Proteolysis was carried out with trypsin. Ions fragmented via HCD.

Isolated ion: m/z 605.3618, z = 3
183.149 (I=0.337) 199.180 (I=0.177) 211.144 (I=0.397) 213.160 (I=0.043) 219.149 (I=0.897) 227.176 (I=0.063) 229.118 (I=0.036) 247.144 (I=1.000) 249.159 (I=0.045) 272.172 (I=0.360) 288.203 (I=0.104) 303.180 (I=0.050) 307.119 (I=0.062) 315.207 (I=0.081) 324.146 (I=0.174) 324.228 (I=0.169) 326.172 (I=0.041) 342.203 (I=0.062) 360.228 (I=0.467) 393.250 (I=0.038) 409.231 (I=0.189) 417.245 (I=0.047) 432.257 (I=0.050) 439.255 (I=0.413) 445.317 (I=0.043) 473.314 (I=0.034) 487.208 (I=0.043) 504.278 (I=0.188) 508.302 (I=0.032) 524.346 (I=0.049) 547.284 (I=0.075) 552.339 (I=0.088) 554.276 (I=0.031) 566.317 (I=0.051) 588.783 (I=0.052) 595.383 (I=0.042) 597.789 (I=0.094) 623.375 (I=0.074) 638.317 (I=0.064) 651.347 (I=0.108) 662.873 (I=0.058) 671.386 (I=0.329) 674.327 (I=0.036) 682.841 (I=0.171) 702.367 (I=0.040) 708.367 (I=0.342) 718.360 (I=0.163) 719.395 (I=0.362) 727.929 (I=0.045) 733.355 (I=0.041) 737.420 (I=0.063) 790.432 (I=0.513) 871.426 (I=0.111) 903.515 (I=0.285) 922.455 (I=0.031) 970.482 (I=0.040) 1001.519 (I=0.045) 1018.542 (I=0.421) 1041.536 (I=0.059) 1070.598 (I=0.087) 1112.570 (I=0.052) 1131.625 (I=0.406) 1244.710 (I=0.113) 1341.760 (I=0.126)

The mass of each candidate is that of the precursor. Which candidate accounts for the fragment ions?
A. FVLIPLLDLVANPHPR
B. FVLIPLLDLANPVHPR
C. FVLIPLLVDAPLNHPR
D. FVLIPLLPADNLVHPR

FVLIPLLDLANPVHPR, listed as B.

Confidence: very strong
Ions assigned: 183.149 internal IP-CO; 199.180 internal LI-CO; 211.144 internal IP; 213.160 internal VL; 219.149 a2; 227.176 internal LI; 229.118 internal LD; 247.144 b2; 272.172 y2; 303.180 y5(2+); 324.228 internal LIP; 342.203 internal LLD; 360.228 b3; 409.231 y3; 439.255 internal PLLD; 445.317 a4; 473.314 b4; 508.302 y4; 552.339 internal PLLDL; 566.317 y10(2+); 623.375 internal PLLDLA; 662.873 y12-NH3(2+); 671.386 y12(2+); 702.367 y6-NH3; 719.395 y6; 727.929 y13(2+); 790.432 y7; 903.515 y8; 1001.519 y9-NH3; 1018.542 y9; 1131.625 y10; 1244.710 y11; 1341.760 y12